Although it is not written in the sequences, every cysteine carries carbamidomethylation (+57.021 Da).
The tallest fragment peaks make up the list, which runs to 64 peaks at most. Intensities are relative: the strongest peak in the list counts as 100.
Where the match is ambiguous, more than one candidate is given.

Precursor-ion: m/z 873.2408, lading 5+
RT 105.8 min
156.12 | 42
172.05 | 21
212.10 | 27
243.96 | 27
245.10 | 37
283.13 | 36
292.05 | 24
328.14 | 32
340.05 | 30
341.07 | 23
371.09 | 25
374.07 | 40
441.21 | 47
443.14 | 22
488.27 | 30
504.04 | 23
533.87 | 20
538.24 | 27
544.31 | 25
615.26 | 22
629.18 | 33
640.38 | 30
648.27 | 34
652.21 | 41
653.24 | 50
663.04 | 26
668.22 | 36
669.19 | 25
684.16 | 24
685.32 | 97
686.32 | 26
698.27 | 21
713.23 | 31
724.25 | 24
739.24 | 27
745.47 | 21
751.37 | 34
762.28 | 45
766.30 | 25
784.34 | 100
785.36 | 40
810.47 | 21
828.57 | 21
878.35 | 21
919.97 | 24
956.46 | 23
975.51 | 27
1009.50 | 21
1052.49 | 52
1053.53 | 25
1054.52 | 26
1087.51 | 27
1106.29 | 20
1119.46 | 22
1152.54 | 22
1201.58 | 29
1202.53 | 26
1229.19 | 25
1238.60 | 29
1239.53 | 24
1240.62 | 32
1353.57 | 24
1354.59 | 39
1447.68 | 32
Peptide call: LHTDAFVPGQPFELQFLVLENEYQVFVNSKPICQFAH
Probability: 0.90
PTMs: only the fixed ones; Chemical formula: C204H297N49O56S; Monoisotopic mass: 4361.1620 Da; Backbone bonds with an ion: 10 of 36; Specificity: one end was not made by the enzyme; Residues whose order the peaks leave open: L1-A5, G9-Q10, P11-V25, F26-V27, S29-Q34, F35-A36
Interpreted peaks: 784.34 = b7+; 685.32 = b6+; 441.21 = b8++; 156.12 = y1+; 374.07 = y3+; 785.36 = b7+ 13C; 1447.68 = y12+; 1201.58 = y10+; 1087.51 = y9+; 538.24 = b5+; 686.32 = b6+ 13C; 1202.53 = y10+ 13C; 544.31 = y9++; 766.30 = b7-H2O+; 724.25 = y12++; 533.87 = b10++

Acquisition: Proteins were cut into peptides with trypsin. Ions fragmented via HCD. Fragments were measured at unit resolution, so match them within 0.5 m/z.